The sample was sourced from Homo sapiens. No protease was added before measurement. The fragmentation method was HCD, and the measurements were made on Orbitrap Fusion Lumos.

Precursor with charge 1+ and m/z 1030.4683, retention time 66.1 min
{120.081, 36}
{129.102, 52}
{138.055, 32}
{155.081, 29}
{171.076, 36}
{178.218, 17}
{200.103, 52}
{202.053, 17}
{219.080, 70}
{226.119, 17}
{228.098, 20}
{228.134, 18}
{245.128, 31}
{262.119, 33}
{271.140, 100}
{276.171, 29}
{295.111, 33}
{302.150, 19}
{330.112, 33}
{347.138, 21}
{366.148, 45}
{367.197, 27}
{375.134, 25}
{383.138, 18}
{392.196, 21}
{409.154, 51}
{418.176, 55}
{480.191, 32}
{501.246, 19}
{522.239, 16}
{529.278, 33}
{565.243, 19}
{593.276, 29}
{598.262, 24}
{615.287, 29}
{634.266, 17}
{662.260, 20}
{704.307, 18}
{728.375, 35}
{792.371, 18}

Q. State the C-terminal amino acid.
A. Y (tyrosine).

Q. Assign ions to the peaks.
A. 200.103 b(2), 271.140 b(3), 418.176 b(4), 565.243 b(5), 792.371 b(7), 501.246 b(5)-CH4SO, 615.287 b(6)-CH4SO, 662.260 b(6)-NH3, 728.375 b(7)-CH4SO, 347.138 int. QAM[+15.9949], 366.148 int. AM[+15.9949]F, 409.154 int. M[+15.9949]FN, 480.191 int. AM[+15.9949]FN, 522.239 int. M[+15.9949]FNL, 120.081 F immonium

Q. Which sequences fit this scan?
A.
  AQAM[+15.9949]FNLGY (confidence 99%)